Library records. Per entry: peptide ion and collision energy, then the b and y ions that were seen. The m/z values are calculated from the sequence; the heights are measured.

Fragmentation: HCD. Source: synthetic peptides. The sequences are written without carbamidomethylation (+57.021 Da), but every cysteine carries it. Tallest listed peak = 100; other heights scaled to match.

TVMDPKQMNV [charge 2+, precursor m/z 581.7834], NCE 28
-----
118.086  4 y1
201.123  76 b2
232.129  10 y2
332.164  4 b3
358.692  7 y6++
363.170  1 y3
416.205  1 y7++
447.191  7 b4
481.725  3 y8++
491.228  3 y4
523.244  2 b9++
619.323  4 y5
672.339  2 b6
716.376  100 y6
800.397  7 b7
831.403  17 y7
931.438  14 b8
962.443  56 y8
1045.480  7 b9
-----

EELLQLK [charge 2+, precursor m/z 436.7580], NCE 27
-----
147.113  31 y1
259.092  19 b2
260.197  41 y2
307.715  24 y5++
372.237  4 y6++
388.255  64 y3
501.340  100 y4
614.424  79 y5
743.466  5 y6
-----

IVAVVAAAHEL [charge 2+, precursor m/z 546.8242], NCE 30
-----
132.102  3 y1
213.160  100 b2
261.145  1 y2
284.197  84 b3
355.695  3 y7++
383.265  23 b4
398.203  47 y3
405.229  1 y8++
469.241  20 y4
482.334  3 b5
540.278  25 y5
553.371  1 b6
611.315  50 y6
624.408  1 b7
710.383  63 y7
809.452  26 y8
880.489  100 y9
979.557  9 y10
-----

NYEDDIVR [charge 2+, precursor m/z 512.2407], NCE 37
-----
175.119  48 y1
274.187  23 y2
278.114  8 b2
387.271  60 y3
407.156  3 b3
502.298  59 y4
617.325  89 y5
746.368  100 y6
909.431  11 y7
-----

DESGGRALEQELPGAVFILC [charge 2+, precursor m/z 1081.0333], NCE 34
-----
179.048  74 y1
245.077  3 b2
292.133  100 y2
332.109  1 b3
405.217  9 y3
522.241  4 b10++
552.285  9 y4
586.763  25 b11++
602.253  4 b6
643.305  17 b12++
651.353  2 y5
673.290  2 b7
691.831  3 b13++
720.342  8 b14++
755.860  28 b15++
786.374  8 b8
805.394  11 b16++
876.465  21 y8
878.929  8 b17++
915.417  11 b9
935.471  2 b18++
989.549  1 y9
1043.475  5 b10
1172.518  29 b11
1285.602  53 b12
1439.676  1 b14
1510.713  2 b15
1609.782  1 b16
-----